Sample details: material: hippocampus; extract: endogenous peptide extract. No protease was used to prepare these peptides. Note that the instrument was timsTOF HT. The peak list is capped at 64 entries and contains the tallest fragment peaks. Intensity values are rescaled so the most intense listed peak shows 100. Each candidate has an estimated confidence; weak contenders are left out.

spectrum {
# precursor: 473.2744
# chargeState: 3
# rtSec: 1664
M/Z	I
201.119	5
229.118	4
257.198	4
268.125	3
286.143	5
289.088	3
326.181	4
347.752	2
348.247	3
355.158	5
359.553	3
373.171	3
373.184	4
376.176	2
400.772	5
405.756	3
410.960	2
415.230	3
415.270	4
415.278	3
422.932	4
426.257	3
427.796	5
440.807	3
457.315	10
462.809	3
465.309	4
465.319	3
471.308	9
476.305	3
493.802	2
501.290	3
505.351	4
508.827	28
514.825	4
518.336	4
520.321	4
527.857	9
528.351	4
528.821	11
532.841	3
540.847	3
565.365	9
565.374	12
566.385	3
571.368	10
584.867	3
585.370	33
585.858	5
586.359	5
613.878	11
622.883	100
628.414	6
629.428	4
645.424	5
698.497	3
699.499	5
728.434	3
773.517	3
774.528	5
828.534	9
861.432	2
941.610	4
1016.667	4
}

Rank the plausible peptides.
(ac)-MDLSGVKKKSLLG (firm, 99%)

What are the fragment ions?
- 645.424: y6
- 773.517: y7
- 465.309: y9^2
- 508.827: y10^2
- 565.365: y11^2
- 622.883: y12^2
- 289.088: b2
- 628.414: y6-NH3
- 427.796: y8-H2O^2
- 613.878: y12-H2O^2
- 373.171: int DLSG
- 457.315: int KKSL

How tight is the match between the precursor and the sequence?
Calculated m/z: 473.2743; error: +0.2 ppm.